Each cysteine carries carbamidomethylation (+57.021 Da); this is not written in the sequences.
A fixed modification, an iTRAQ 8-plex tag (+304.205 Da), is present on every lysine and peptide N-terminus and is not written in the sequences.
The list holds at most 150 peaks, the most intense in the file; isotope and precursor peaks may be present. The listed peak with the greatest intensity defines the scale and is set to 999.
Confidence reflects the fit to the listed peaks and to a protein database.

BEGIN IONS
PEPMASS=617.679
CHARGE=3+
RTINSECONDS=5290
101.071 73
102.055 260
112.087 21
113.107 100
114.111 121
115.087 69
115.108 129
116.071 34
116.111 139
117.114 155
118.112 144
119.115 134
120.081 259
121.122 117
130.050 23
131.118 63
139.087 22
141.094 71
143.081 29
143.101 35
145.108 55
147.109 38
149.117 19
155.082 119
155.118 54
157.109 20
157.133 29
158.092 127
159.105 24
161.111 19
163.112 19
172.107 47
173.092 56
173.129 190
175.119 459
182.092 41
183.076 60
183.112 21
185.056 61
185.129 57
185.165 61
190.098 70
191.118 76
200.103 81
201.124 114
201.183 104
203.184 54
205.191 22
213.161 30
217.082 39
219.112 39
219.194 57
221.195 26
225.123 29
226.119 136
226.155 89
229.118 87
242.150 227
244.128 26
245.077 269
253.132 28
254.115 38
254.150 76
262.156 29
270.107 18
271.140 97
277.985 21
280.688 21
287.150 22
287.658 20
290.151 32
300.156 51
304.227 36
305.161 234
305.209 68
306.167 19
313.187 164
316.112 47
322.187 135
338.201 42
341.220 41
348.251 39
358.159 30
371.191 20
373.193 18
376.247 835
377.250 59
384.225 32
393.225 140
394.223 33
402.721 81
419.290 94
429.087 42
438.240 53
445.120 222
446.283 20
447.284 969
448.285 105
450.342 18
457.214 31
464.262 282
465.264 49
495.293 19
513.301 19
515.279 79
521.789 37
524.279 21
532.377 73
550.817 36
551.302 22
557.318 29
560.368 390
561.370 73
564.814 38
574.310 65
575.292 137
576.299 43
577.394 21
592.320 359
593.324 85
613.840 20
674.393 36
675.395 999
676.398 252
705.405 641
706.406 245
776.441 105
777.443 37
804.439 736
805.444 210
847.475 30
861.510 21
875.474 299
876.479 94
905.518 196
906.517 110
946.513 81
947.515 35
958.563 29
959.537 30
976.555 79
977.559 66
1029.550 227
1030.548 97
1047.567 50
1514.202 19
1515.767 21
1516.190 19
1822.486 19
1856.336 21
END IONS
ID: AALDEAATVLQAAFR (prob. 99%)
PTMs: only the fixed ones | Molecular formula: C75[13C]7H135N22[15N]O25 | Explained intensity: 82% | Cleavages seen: 14 of 14 | Measured neutral mass: 1850.015 Da
Fragment matches:
175.119 → y1
322.187 → y2
393.225 → y3
464.262 → y4
592.320 → y5
705.405 → y6
905.518 → y8
976.555 → y9
376.247 → b1
447.284 → b2
560.368 → b3
675.395 → b4
804.439 → b5
875.474 → b6
946.513 → b7
1047.567 → b8
157.109 → y1-H2O
158.092 → y1-NH3
305.161 → y2-NH3
575.292 → y5-NH3
394.223 → y7-NH3²⁺
959.537 → y9-NH3
1029.550 → b8-H2O
348.251 → a1
419.290 → a2
532.377 → a3
776.441 → a5
847.475 → a6
115.087 → int. AA-CO
143.081 → int. AA
155.082 → int. AT-H2O
157.133 → int. AL-CO
172.107 → int. QA-CO
173.092 → int. AT
173.129 → int. TV-CO
183.112 → int. TV-H2O
185.129 → int. AL
185.165 → int. VL-CO
191.118 → int. AF-CO
200.103 → int. QA
201.124 → int. TV
213.161 → int. VL
217.082 → int. DE-CO
219.112 → int. AF
226.119 → int. AAT-H2O
229.118 → int. LD
242.150 → int. LQ
244.128 → int. AAT
245.077 → int. DE
271.140 → int. QAA
290.151 → int. AAF
300.156 → int. ALD
313.187 → int. LQA
316.112 → int. DEA
341.220 → int. VLQ
358.159 → int. LDE
384.225 → int. LQAA
101.071 → Imm-Q
102.055 → Imm-E
112.087 → Imm-R-NH3
305.209 → whole tag
113.107 → reporter
114.111 → reporter
115.108 → reporter
116.111 → reporter
117.114 → reporter
118.112 → reporter
119.115 → reporter
121.122 → reporter
306.167 → y2-NH3 iso1
377.250 → b1 iso1
448.285 → b2 iso1
465.264 → y4 iso1
561.370 → b3 iso1
576.299 → y5-NH3 iso1
593.324 → y5 iso1
676.398 → b4 iso1
706.406 → y6 iso1
777.443 → a5 iso1
805.444 → b5 iso1
876.479 → b6 iso1
906.517 → y8 iso1
947.515 → b7 iso1
977.559 → y9 iso1
1030.548 → b8-H2O iso1

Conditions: Species of origin: Rattus rattus. Experimental condition: material: INS-1E insulinoma cells; strain: INS-1E. Digestion enzyme: trypsin. Fragment spectra were generated by HCD and measured on LTQ Orbitrap Velos.